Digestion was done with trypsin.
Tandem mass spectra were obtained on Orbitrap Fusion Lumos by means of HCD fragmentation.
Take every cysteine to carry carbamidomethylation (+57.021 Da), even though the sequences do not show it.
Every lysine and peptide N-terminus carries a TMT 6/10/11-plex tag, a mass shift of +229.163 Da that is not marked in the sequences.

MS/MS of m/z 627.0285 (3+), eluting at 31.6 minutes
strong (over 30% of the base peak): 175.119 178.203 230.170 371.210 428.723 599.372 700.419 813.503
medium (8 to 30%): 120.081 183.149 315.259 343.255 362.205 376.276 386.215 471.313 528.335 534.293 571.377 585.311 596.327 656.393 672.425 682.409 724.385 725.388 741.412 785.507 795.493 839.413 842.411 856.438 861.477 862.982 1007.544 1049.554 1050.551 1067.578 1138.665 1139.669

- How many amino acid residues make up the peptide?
  The peptide is 15 residues long.

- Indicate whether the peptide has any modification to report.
  Yes, this peptide has deamidation on N9.

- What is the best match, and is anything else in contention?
  IQGATIPIN[Deamidated]QARPNR
Certainty: 0.99

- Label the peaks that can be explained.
  175.119: y1; 230.170: whole tag; 315.259: a1; 343.255: b1; 371.210: y6²⁺; 386.215: y3; 428.723: y7²⁺; 471.313: b2; 528.335: b3; 571.377: a4; 596.327: y5-NH3; 599.372: b4; 672.425: a5; 682.409: b5-H2O; 700.419: b5; 724.385: y6-NH3; 741.412: y6; 785.507: a6; 795.493: b6-H2O; 813.503: b6; 839.413: y7-NH3; 856.438: y7; 1049.554: y9-NH3; 1050.551: y9-NH3 isotope; 1138.665: b9; 1139.669: b9 isotope

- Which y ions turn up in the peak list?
  y1, y3, y6 and y7.

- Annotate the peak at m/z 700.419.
  Assignment for m/z 700.419: b5, i.e. the first 5 residues (IQGAT), charge 1+.